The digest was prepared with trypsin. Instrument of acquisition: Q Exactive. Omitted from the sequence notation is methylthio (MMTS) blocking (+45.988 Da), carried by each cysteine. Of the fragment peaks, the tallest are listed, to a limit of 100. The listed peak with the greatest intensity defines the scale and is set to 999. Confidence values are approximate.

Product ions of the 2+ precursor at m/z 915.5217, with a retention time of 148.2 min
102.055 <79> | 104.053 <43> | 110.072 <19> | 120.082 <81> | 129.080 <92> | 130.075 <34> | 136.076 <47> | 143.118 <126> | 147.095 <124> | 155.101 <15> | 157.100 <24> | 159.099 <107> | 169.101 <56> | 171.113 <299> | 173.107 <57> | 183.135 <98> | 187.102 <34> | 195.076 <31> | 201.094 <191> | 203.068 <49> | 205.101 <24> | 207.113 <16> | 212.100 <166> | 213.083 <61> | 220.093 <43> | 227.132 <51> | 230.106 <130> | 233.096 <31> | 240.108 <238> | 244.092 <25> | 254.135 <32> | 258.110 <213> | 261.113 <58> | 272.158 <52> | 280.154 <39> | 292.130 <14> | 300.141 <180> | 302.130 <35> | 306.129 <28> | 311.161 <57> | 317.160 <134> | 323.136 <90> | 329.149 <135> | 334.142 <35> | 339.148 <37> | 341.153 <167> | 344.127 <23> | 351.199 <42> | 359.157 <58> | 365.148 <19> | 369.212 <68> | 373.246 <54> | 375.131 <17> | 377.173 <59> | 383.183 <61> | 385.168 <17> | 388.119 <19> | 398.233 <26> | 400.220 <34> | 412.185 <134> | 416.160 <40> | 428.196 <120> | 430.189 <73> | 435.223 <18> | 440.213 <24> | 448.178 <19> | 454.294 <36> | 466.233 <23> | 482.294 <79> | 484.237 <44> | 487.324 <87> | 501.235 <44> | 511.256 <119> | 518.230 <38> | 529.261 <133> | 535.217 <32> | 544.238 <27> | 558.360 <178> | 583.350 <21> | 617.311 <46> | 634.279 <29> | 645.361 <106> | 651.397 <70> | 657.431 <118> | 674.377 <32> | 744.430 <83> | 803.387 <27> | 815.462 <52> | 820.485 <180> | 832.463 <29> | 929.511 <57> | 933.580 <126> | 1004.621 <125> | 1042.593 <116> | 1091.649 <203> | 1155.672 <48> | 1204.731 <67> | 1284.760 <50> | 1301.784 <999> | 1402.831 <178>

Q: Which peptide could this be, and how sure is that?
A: VAEQTPLSALYVANLIK
Match confidence: near certain

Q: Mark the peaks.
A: imm. E = 102.055 | imm. Y = 136.076 | a2 = 143.118 | b2 = 171.113 | a3 = 272.158 | internal-AEQ = 329.149 | internal-EQT = 359.157 | internal-PLSA = 369.212 | internal-SALY = 435.223 | y4 = 487.324 | b5-H2O = 511.256 | b5 = 529.261 | y5 = 558.360 | internal-PLSALY = 645.361 | y12^2+ = 651.397 | y6 = 657.431 | y7 = 820.485 | y8 = 933.580 | y9 = 1004.621 | y10 = 1091.649 | y11 = 1204.731 | y12-NH3 = 1284.760 | y12 = 1301.784 | y13 = 1402.831